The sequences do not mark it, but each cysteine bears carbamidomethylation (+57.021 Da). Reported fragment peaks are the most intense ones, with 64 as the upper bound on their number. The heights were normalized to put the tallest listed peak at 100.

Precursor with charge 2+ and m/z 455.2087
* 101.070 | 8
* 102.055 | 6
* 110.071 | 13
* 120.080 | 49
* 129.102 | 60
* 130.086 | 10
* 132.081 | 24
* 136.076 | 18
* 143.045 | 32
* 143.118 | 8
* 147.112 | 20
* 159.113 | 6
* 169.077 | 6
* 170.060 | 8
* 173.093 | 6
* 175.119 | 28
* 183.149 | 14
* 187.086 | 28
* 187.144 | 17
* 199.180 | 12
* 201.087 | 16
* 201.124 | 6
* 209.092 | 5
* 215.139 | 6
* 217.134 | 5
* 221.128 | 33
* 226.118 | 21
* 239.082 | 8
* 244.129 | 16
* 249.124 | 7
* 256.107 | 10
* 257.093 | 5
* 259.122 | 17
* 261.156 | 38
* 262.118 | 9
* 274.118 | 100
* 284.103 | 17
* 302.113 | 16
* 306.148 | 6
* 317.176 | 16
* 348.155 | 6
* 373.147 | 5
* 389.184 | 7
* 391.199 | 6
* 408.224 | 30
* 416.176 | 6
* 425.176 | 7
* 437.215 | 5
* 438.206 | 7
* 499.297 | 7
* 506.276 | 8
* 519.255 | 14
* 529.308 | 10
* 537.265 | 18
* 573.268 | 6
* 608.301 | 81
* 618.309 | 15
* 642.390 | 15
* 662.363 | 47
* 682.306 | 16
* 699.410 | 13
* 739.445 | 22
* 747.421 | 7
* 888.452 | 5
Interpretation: DWAEFNK
Match confidence: very strong
PTMs: none | Molecular formula: C42H56N10O13 | Theoretical neutral mass: 908.4028 Da | Mass error: +0.0 ppm | Explained intensity: 46% | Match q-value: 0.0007 | Protein match: Dynein axonemal light chain 1 (g.6666, A0A1B6FSZ3) | Position in protein: 129-135 | Residues the ladder does not order: D1-W2
Fragment matches:
* 101.070 | 8 = unassigned
* 102.055 | 6 = imm E
* 110.071 | 13 = unassigned
* 120.080 | 49 = imm F
* 129.102 | 60 = y1-18
* 130.086 | 10 = y1-17
* 132.081 | 24 = unassigned
* 136.076 | 18 = unassigned
* 143.045 | 32 = unassigned
* 143.118 | 8 = unassigned
* 147.112 | 20 = y1
* 159.113 | 6 = unassigned
* 169.077 | 6 = unassigned
* 170.060 | 8 = unassigned
* 173.093 | 6 = unassigned
* 175.119 | 28 = unassigned
* 183.149 | 14 = unassigned
* 187.086 | 28 = unassigned
* 187.144 | 17 = unassigned
* 199.180 | 12 = unassigned
* 201.087 | 16 = unassigned
* 201.124 | 6 = unassigned
* 209.092 | 5 = unassigned
* 215.139 | 6 = unassigned
* 217.134 | 5 = unassigned
* 221.128 | 33 = unassigned
* 226.118 | 21 = unassigned
* 239.082 | 8 = unassigned
* 244.129 | 16 = y2-17
* 249.124 | 7 = unassigned
* 256.107 | 10 = unassigned
* 257.093 | 5 = unassigned
* 259.122 | 17 = unassigned
* 261.156 | 38 = y2
* 262.118 | 9 = unassigned
* 274.118 | 100 = a2
* 284.103 | 17 = b2-18
* 302.113 | 16 = b2
* 306.148 | 6 = unassigned
* 317.176 | 16 = unassigned
* 348.155 | 6 = internal AEF
* 373.147 | 5 = b3
* 389.184 | 7 = y6-17(2+)
* 391.199 | 6 = y3-17
* 408.224 | 30 = y3
* 416.176 | 6 = unassigned
* 425.176 | 7 = unassigned
* 437.215 | 5 = unassigned
* 438.206 | 7 = unassigned
* 499.297 | 7 = unassigned
* 506.276 | 8 = unassigned
* 519.255 | 14 = y4-18
* 529.308 | 10 = unassigned
* 537.265 | 18 = y4
* 573.268 | 6 = unassigned
* 608.301 | 81 = y5
* 618.309 | 15 = unassigned
* 642.390 | 15 = unassigned
* 662.363 | 47 = unassigned
* 682.306 | 16 = unassigned
* 699.410 | 13 = unassigned
* 739.445 | 22 = unassigned
* 747.421 | 7 = unassigned
* 888.452 | 5 = unassigned

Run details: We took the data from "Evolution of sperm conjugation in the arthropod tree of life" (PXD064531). Experimental condition: organism: Cuerna striata; material: spermatostyles (pooled from several males); extract: SDS-PAGE gel slice, in-gel tryptic digest; fraction: gel slice 2. The proteins had been digested by trypsin. Mass spectrometer used: Orbitrap Fusion Lumos.